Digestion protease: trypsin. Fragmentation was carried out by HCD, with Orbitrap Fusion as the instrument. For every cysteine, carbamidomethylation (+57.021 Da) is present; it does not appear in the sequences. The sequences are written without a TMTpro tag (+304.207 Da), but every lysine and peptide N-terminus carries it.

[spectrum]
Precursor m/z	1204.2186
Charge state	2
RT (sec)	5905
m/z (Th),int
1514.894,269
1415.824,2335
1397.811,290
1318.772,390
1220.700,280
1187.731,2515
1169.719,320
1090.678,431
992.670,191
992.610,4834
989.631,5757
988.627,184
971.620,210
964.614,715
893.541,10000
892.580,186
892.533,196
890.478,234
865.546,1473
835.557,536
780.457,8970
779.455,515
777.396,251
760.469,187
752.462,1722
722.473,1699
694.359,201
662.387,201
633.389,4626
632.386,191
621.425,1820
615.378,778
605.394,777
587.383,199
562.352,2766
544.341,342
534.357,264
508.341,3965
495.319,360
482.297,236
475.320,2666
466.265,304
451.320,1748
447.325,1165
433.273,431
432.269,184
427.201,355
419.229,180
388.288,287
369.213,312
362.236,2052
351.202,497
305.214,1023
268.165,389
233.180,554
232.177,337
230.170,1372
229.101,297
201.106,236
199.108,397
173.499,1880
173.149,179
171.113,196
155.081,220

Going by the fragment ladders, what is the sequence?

At charge 2+, a precursor m/z of 1204.2186 gives a neutral mass of 2406.423 Da.

Starting from water plus a proton (19.018), the y series reads from the C-terminus:
y1 451.320: +432.302 = K(+304.21)
y2 508.341: +57.021 = G
y3 621.425: +113.084 = L/I
y4 722.473: +101.048 = T
y5 835.557: +113.084 = L/I
y6 892.580: +57.023 = G
y7 989.631: +97.051 = P
y8 1090.678: +101.047 = T
y9 1187.731: +97.053 = P
y10 1318.772: +131.041 = M
y11 1415.824: +97.052 = P
y12 1514.894: +99.070 = V
From the last y ion up to MH+: 892.54 = a gap that this step does not resolve

b ions, from the N-terminus, starting at a proton (1.007):
b1 362.236: +361.229 = G with the terminal +304.21
b2 475.320: +113.084 = L/I
b3 562.352: +87.032 = S
b4 633.389: +71.037 = A
b5 780.457: +147.068 = F
b6 893.541: +113.084 = L/I
b7 992.610: +99.069 = V
b9 1220.700: +228.090 = maybe M + P, or N + N; order not shown

The matching sequence is GISAFLVPMPTPGLTLGK, which has a calculated mass of 2406.421 Da. Telling L from I takes more than these masses.

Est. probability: 99%
Labelled peaks: 155.08 (internal-PG); 171.11 (internal-GL); 199.11 (internal-PT); 201.11 (internal-PM-CO); 229.10 (internal-PM); 268.17 (internal-PGL); 305.21 (whole tag); 362.24 (b1); 369.21 (internal-TPGL); 419.23 (internal-ISAF); 427.20 (internal-PMPT); 447.33 (a2); 451.32 (y1); 466.27 (internal-PTPGL); 475.32 (b2); 482.30 (internal-PGLTL); 508.34 (y2); 534.36 (a3); 544.34 (b3-H2O); 562.35 (b3); 605.39 (a4); 615.38 (b4-H2O); 621.43 (y3); 633.39 (b4); 722.47 (y4); 752.46 (a5); 780.46 (b5); 835.56 (y5); 865.55 (a6); 892.58 (y6); 893.54 (b6); 964.61 (a7); 971.62 (y7-H2O); 989.63 (y7); 992.61 (b7); 1090.68 (y8); 1169.72 (y9-H2O); 1187.73 (y9); 1220.70 (b9); 1318.77 (y10); 1397.81 (y11-H2O); 1415.82 (y11); 1514.89 (y12)